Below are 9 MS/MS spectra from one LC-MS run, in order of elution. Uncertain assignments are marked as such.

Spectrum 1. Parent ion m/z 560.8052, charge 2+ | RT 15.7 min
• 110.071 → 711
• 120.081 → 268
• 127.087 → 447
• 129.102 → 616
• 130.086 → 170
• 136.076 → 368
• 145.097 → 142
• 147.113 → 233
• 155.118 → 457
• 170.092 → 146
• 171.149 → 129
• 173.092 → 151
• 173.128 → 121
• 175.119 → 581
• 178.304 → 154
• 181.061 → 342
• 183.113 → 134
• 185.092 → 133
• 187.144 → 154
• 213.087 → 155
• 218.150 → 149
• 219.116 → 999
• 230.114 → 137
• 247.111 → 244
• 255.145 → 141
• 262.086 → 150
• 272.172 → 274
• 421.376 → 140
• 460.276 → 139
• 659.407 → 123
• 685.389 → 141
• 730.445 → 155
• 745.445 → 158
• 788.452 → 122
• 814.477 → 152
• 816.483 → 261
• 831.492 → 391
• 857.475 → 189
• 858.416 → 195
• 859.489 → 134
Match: unidentified

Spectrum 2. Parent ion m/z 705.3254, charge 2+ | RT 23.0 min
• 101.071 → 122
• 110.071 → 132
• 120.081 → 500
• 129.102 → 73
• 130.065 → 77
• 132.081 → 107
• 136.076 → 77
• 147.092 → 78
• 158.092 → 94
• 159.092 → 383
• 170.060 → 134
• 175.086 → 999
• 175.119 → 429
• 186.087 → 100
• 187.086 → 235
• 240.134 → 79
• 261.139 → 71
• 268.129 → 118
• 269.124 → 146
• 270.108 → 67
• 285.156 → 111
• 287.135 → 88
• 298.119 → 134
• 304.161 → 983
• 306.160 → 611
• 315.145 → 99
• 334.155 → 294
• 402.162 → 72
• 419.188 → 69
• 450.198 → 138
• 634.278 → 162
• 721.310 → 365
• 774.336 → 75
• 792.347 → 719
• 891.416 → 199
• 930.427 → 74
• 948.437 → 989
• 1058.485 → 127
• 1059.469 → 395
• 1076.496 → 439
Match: FWQGVASSQDER
Reliability: 99%
Ions assigned:
101.07 → immonium Q
120.08 → immonium F
158.09 → y1-NH3
159.09 → immonium W
175.12 → y1
186.09 → internal QG
285.16 → internal QGV
287.14 → y2-NH3
304.16 → y2
306.16 → a2
315.15 → internal WQ
334.16 → b2
402.16 → y3-NH3
419.19 → y3
634.28 → y5
721.31 → y6
774.34 → y7-H2O
792.35 → y7
891.42 → y8
930.43 → y9-H2O
948.44 → y9
1058.49 → y10-H2O
1059.47 → y10-NH3
1076.50 → y10

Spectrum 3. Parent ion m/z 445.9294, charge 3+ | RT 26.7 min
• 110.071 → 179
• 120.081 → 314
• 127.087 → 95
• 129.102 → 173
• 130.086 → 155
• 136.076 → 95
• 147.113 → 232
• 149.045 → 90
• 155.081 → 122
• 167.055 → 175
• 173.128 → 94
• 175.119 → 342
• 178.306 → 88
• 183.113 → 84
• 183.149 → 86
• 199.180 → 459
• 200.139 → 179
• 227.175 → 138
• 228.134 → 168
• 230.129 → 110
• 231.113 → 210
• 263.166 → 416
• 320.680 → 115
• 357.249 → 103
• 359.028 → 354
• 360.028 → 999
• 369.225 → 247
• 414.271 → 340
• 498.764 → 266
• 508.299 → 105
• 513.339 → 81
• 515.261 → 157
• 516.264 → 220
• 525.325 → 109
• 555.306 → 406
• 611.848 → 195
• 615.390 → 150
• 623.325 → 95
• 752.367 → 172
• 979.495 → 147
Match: ILINIEDRPPR
Reliability: 99%
Ions assigned:
175.12 → y1
199.18 → a2
227.18 → b2
263.17 → y4 2+
320.68 → y5 2+
369.23 → y3
498.76 → y8 2+
508.30 → y4-NH3
525.33 → y4
555.31 → y9 2+
611.85 → y10 2+
623.33 → y5-NH3
752.37 → y6-NH3
979.50 → y8-NH3

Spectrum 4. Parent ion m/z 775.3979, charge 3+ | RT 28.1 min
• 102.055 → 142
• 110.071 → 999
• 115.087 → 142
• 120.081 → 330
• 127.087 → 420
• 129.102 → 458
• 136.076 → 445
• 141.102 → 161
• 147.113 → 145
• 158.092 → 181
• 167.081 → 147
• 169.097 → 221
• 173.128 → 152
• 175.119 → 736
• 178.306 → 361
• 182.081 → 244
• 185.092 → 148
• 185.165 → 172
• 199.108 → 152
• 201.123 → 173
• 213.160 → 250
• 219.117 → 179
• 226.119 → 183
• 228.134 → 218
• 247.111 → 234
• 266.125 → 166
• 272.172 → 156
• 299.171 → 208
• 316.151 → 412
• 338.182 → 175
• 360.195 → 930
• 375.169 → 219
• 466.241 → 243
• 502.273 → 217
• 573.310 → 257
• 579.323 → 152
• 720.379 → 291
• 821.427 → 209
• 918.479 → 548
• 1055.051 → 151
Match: GSAPSTPRPPSTPATPTFAAAGAGR picked at isotope +1
Reliability: 90%
Ions assigned:
120.08 → immonium F
158.09 → y1-NH3
175.12 → y1
360.20 → y4
502.27 → y6
573.31 → y7
720.38 → y8
821.43 → y9
918.48 → y10

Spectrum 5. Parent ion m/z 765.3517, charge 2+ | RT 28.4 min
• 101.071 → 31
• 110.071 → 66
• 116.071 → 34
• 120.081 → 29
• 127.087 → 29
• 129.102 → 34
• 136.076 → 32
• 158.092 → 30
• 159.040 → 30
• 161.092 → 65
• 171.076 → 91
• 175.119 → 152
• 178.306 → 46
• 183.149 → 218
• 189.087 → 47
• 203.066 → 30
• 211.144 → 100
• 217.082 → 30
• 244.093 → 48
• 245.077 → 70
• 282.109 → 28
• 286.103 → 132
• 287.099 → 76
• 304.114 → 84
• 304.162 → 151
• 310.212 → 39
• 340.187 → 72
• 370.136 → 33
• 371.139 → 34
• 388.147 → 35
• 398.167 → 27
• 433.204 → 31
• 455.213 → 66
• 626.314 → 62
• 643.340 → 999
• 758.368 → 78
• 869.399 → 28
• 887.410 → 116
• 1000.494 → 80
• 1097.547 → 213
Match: TSDEPIEDPIEER
Reliability: 99%
Ions assigned:
158.09 → y1-NH3
161.09 → a2
171.08 → b2-H2O
175.12 → y1
183.15 → internal PI-CO
189.09 → b2
203.07 → internal SD
211.14 → internal PI
217.08 → internal DE-CO
245.08 → internal DE
286.10 → b3-H2O
304.11 → b3
304.16 → y2
340.19 → internal EPI
433.20 → y3
455.21 → internal DEPI
626.31 → y5-NH3
643.34 → y5
758.37 → y6
869.40 → y7-H2O
887.41 → y7
1000.49 → y8
1097.55 → y9

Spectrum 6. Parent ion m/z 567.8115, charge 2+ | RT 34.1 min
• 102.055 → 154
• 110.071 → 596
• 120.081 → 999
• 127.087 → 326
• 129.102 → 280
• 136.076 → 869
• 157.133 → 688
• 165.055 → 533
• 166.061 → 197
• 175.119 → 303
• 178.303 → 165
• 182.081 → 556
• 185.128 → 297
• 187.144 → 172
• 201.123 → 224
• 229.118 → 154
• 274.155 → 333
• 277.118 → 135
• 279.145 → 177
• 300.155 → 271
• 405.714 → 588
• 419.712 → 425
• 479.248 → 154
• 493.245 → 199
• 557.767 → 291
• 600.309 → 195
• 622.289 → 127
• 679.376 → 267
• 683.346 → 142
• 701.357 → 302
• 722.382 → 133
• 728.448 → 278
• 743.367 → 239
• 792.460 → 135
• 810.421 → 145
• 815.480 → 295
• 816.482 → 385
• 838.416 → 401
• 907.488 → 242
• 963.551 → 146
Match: ALDLGFK[Carbamyl]EAK
Reliability: 30%
Ions assigned:
102.06 → immonium E
120.08 → immonium F
129.10 → y1-H2O
157.13 → a2
185.13 → b2
201.12 → y2-NH3
300.16 → b3
722.38 → y6

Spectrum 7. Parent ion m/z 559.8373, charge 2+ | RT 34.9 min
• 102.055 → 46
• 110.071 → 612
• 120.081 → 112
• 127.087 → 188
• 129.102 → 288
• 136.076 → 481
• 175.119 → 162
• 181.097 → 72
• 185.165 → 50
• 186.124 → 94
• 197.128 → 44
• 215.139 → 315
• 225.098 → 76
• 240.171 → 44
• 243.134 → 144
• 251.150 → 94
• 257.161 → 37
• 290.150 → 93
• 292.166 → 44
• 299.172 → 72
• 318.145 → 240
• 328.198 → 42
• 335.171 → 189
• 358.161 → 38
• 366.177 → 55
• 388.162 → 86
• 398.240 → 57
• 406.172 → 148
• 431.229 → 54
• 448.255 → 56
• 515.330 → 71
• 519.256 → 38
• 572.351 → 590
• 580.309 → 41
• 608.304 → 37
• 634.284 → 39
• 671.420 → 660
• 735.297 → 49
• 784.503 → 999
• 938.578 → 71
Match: YK[Carbamyl]LVGGLAVR
Reliability: 85%
Ions assigned:
136.08 → immonium Y
175.12 → y1
257.16 → y2-NH3
299.17 → internal GGLA
318.15 → b2-NH3
328.20 → y3-NH3
335.17 → b2
431.23 → b3-NH3
448.26 → b3
515.33 → y5
572.35 → y6
671.42 → y7
784.50 → y8
938.58 → y9-NH3

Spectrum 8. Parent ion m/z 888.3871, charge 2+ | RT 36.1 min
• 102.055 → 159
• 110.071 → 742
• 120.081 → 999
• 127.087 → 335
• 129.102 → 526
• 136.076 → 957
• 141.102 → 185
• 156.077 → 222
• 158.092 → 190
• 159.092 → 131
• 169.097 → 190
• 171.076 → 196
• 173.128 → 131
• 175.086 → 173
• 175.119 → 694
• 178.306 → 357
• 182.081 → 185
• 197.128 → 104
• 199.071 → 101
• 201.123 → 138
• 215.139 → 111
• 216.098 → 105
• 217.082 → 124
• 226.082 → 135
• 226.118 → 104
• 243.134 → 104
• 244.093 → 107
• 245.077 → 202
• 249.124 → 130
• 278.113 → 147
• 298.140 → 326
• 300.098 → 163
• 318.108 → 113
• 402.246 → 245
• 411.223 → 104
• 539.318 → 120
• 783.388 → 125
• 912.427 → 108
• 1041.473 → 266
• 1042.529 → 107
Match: KPAEIEDEEYNEFY
Reliability: 85%
Ions assigned:
102.06 → immonium E
120.08 → immonium F
136.08 → immonium Y
182.08 → y1
298.14 → internal PAE
411.22 → internal PAEI
539.32 → b5
783.39 → b7
912.43 → b8
1041.47 → b9

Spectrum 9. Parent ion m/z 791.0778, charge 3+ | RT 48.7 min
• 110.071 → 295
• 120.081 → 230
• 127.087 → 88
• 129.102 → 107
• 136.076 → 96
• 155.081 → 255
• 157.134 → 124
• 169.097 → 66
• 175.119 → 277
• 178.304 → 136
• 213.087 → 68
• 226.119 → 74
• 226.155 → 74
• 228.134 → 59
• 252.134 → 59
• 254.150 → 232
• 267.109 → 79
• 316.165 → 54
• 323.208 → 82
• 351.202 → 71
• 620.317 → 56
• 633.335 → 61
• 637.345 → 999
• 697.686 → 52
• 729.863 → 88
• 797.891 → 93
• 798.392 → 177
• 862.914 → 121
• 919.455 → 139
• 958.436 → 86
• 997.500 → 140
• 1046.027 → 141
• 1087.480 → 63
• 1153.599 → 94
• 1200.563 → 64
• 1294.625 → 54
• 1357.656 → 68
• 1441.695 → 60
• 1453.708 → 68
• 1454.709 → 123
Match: ALPPGVLEHFETATRDPAFFR
Reliability: 60%
Ions assigned:
110.07 → immonium H
120.08 → immonium F
157.13 → a2
175.12 → y1
252.13 → internal PPG
254.15 → internal PGV
316.17 → internal PAF
351.20 → internal PPGV
620.32 → y5-NH3
633.34 → internal PGVLEH
637.35 → y5
797.89 → y13 2+
798.39 → y13 2+ isotope

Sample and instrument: Origin (species): Scylla paramamosain. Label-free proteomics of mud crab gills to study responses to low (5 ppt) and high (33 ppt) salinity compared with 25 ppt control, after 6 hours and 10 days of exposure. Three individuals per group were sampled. The sample was digested using trypsin. Which instrument and fragmentation? Orbitrap Fusion Lumos and HCD.